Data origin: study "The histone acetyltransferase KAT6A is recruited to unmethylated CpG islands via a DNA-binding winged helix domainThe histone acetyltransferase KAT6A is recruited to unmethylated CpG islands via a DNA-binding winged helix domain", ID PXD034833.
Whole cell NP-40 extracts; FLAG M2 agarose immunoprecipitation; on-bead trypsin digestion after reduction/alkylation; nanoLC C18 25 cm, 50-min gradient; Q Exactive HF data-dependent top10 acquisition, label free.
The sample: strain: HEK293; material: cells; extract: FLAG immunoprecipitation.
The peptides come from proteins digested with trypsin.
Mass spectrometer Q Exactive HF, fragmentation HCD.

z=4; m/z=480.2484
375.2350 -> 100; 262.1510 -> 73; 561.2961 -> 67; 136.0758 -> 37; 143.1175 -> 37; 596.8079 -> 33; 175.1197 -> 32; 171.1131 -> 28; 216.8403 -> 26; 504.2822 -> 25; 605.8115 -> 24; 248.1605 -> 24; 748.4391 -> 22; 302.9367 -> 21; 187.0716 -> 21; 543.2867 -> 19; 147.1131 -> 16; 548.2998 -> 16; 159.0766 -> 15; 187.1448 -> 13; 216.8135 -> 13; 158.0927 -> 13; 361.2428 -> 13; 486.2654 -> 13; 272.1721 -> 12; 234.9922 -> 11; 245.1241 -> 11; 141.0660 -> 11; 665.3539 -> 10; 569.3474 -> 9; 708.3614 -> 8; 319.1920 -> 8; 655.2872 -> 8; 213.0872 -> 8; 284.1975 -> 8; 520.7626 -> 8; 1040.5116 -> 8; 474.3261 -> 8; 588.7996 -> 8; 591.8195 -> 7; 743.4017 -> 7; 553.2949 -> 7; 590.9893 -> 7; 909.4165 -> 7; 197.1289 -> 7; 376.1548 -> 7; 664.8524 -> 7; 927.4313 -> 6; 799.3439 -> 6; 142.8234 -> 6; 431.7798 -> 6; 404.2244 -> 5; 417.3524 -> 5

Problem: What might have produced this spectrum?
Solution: AVIKAQHPDYSFGELSR [90%]

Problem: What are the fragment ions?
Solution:
- 136.0758: Y immonium
- 143.1175: a2
- 158.0927: y1-NH3
- 159.0766: GE-CO internal
- 171.1131: b2
- 175.1197: y1
- 187.0716: GE internal
- 213.0872: PD internal
- 245.1241: y2-NH3
- 262.1510: y2
- 284.1975: b3
- 375.2350: y3
- 486.2654: y4-H2O
- 504.2822: y4
- 543.2867: y5-H2O
- 553.2949: b10-H2O^2+
- 561.2961: y5
- 596.8079: b11-H2O^2+
- 605.8115: b11^2+
- 708.3614: y6
- 748.4391: b7

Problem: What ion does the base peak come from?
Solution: The ion y3 gives the peak at m/z 375.2350; it corresponds to the last 3 residues (LSR), charge 1+.